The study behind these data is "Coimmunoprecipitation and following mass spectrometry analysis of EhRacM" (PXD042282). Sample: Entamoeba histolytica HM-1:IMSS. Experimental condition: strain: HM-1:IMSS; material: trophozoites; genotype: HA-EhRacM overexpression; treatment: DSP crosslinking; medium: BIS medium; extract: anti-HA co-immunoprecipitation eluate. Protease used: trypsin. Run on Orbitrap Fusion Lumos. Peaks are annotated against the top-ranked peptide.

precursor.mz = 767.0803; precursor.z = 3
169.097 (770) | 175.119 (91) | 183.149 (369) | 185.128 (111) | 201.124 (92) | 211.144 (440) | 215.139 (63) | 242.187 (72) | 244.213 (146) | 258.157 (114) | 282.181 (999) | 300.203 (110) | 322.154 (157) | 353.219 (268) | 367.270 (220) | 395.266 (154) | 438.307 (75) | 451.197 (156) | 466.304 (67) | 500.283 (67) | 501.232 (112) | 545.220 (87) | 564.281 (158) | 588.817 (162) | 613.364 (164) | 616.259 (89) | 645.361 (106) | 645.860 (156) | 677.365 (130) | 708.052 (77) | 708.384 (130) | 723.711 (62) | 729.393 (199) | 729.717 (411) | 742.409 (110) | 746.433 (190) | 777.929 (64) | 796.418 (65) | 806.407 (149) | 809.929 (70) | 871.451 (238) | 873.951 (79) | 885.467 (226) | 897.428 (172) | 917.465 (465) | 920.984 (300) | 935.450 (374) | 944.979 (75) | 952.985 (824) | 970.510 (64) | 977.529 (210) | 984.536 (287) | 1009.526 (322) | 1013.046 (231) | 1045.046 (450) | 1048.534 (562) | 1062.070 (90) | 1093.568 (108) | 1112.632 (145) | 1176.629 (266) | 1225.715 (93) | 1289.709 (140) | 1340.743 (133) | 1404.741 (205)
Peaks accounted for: internal-PA = 169.10 | y1 = 175.12 | a2 = 183.15 | internal-AI = 185.13 | b2 = 211.14 | internal-IK = 242.19 | y2-CH4SO = 258.16 | b3 = 282.18 | y2 = 322.15 | internal-PAIA = 353.22 | a4 = 367.27 | b4 = 395.27 | a5 = 438.31 | y3 = 451.20 | b5 = 466.30 | y4-CH4SO = 500.28 | y4 = 564.28 | y9++ = 588.82 | y5-CH4SO = 613.36 | y10++ = 645.36 | y10++ 13C = 645.86 | y5 = 677.37 | y6-CH4SO = 742.41 | b8 = 796.42 | y6 = 806.41 | y7-CH4SO = 871.45 | y14++ = 873.95 | y15-CH4SO++ = 885.47 | y15++ = 917.47 | y16-CH4SO++ = 920.98 | y7 = 935.45 | y16++ = 952.99 | y17-CH4SO++ = 977.53 | y8-CH4SO = 984.54 | y17++ = 1009.53 | y18-CH4SO++ = 1013.05 | y18++ = 1045.05 | y8 = 1048.53 | y19++ = 1093.57 | y9-CH4SO = 1112.63 | y9 = 1176.63 | y10-CH4SO = 1225.72 | y10 = 1289.71 | y11-CH4SO = 1340.74 | y11 = 1404.74
Sequences that fit:
1. LPAIASENVDIKLEELLEM[Oxidation]R [almost certain, 99%]
Modified residues: oxidation on M19 | Elemental formula: C100H171N25O34S | Calculated mass: 2298.2141 Da | Bond coverage: 18 of 19 | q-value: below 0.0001 | Taxon: Entamoeba histolytica | Measured neutral mass: 2298.219 Da